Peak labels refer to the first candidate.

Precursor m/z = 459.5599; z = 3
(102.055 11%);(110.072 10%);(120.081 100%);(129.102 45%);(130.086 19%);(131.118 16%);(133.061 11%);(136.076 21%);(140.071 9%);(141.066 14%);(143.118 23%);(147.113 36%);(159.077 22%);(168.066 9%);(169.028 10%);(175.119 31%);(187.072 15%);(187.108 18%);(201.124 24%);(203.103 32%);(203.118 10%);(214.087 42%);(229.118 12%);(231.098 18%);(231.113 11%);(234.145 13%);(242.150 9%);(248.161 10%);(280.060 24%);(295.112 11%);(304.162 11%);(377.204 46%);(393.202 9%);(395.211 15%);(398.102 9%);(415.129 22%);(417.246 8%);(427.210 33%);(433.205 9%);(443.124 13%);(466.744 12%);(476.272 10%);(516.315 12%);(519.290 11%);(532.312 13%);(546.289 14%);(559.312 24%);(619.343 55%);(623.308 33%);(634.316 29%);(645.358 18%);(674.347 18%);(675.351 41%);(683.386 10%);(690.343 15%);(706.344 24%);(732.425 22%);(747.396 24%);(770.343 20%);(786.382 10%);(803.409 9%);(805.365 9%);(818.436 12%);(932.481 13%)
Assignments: 175.119 y1 +R, 519.290 y4 +SEK, 634.316 y5 +D, 747.396 y6 +L, 818.436 y7 +A, 932.481 y8 +N, 466.744 y8++, 231.098 b2 +TE, 203.103 a2, 102.055 imm(E)
Possible sequences:
  TEDVNALDSEKR - 90%
Elemental formula: C55H93N17O24
Theoretical neutral mass: 1375.6579 Da
Cleavages seen: 7 of 11
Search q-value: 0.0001
Source protein: Serine/threonine-protein phosphatase 6 regulatory ankyrin repeat subunit B (Ankrd44, B2RXR6)
Location: 31-42
Neutral mass: 1375.658 Da

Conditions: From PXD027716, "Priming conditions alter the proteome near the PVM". The origin of the sample is Mus musculus. The sample: strain: T. gondii ME49 expressing GFP and luciferase; material: bone marrow-derived dendritic cells; treatment: Toxoplasma gondii infection; time: 2 h post-infection. Cleavage enzyme: trypsin. Instrument: Q Exactive HF; fragmentation: HCD.